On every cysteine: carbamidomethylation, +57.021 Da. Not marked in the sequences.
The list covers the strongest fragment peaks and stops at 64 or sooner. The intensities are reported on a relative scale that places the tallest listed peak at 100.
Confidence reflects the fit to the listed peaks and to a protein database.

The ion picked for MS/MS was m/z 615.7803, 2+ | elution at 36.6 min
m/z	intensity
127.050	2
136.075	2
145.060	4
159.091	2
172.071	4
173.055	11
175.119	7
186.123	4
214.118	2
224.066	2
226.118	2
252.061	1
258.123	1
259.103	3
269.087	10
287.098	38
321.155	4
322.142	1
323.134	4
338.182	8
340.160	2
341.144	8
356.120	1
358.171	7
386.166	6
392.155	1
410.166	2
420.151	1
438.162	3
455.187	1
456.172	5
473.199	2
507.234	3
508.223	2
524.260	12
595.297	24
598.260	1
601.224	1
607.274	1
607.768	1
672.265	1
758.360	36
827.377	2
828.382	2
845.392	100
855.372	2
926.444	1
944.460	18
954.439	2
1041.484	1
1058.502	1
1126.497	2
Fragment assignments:
- immonium Y, 136.075
- a2+, 145.060
- immonium W, 159.091
- int. GN, 172.071
- b2+, 173.055
- y1+, 175.119
- int. NV-CO, 186.123
- int. NV, 214.118
- int. AW, 258.123
- a3+, 259.103
- b3-H2O+, 269.087
- b3+, 287.098
- y2-NH3+, 321.155
- y2+, 338.182
- a4+, 358.171
- b4+, 386.166
- b5-H2O+, 455.187
- b5-NH3+, 456.172
- b5+, 473.199
- y3-NH3+, 507.234
- y3+, 524.260
- y4+, 595.297
- y5+, 758.360
- y6-H2O+, 827.377
- y6-H2O+ isotope, 828.382
- y6+, 845.392
- y7-H2O+, 926.444
- y7+, 944.460
- y8-NH3+, 1041.484
- y8+, 1058.502
Ranked matches:
#1 DGNVSYAWYR: almost certain
Mods: none; Molecular formula: C56H75N15O17; Mass error: -0.4 ppm; Explained intensity: 88%; Cleavages seen: 8 of 9; Protein's organism: Homo sapiens

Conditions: Source organism: Homo sapiens. Proteolytic enzyme: trypsin. Fragmentation = HCD.